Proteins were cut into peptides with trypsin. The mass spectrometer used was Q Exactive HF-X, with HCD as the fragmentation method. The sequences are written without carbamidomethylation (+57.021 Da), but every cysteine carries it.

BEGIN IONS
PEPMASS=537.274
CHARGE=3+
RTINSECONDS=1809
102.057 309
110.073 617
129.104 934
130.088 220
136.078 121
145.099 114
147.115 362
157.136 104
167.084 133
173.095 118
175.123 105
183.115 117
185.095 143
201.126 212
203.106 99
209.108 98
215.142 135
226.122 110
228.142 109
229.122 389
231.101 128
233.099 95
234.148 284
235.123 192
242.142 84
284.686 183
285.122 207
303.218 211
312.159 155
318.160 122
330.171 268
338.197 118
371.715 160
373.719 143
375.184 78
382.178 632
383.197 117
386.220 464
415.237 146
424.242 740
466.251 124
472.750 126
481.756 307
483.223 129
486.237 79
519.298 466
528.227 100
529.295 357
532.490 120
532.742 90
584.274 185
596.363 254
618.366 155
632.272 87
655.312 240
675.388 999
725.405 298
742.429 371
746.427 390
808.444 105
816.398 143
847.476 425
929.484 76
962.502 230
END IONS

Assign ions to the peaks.
- 285.122: y2
- 382.178: y3
- 483.223: y4
- 584.274: y5
- 655.312: y6
- 386.220: b3
- 242.142: b4++
- 596.363: b5
- 725.405: b6
- 185.095: b3-NH3++
- 466.251: b4-NH3
- 808.444: b7-H2O
- 102.057: immonium E
- 110.073: immonium H

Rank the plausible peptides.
{"TRQPLETEATTPHE": 0.99}

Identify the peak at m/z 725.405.
For m/z 725.405, the assignment is b6: the first 6 residues (TRQPLE), charge 1+.

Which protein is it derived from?
Branched-chain amino acid ABC transporter (CKN69_04710, A0A2R8A3S2, Carnobacterium divergens), residues 243 to 256 (not unique: other genes encoding it, 1).